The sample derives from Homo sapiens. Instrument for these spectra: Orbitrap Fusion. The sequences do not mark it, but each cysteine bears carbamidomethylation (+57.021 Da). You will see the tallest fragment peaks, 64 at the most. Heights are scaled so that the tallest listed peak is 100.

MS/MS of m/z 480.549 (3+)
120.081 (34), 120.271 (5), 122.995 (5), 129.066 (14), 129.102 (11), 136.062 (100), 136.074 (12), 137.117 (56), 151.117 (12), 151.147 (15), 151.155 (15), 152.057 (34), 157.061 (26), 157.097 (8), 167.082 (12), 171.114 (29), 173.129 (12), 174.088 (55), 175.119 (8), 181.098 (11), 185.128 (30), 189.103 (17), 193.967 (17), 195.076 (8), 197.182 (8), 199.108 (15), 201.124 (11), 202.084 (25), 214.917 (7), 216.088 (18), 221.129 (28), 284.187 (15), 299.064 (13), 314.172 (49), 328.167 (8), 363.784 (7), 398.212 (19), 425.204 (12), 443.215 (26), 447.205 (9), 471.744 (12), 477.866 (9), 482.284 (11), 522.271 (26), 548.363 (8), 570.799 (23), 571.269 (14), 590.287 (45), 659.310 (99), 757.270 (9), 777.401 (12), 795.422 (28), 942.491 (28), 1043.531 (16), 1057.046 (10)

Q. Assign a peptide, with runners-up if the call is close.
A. NSPTFK[Label:13C(6)15N(2)]S[Phospho]FEER[Label:13C(6)15N(4)] [very strong, 99%]

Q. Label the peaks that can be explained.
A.
- y1 +R[Label:13C(6)15N(4)], 185.128
- y2 +E, 314.172
- y3 +E, 443.215
- y4 +F, 590.287
- y5 +S[Phospho], 757.270
- y6 2+ +K[Label:13C(6)15N(2)], 447.205
- y8 2+ +TF, 571.269
- b2 +NS, 202.084
- y3-H2O, 425.204
- y5-H3PO4, 659.310
- y6-H3PO4, 795.422
- y6-H3PO4 2+, 398.212
- y7-H3PO4, 942.491
- y7-H3PO4 2+, 471.744
- y8-H3PO4, 1043.531
- y8-H3PO4 2+, 522.271
- y9-H3PO4 2+, 570.799
- a2, 174.088
- int PT-CO, 171.114
- int PT-H2O, 181.098
- int PT, 199.108
- int FK[Label:13C(6)15N(2)], 284.187
- int PTFK[Label:13C(6)15N(2)], 482.284
- Imm-F, 120.081

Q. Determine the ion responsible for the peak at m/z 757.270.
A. Peak m/z 757.270 -> y5: the last 5 residues (SFEER), charge 1+.

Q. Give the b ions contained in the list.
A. b2.

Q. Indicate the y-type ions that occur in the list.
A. y1, y2, y3, y4, y5, y6 and y8.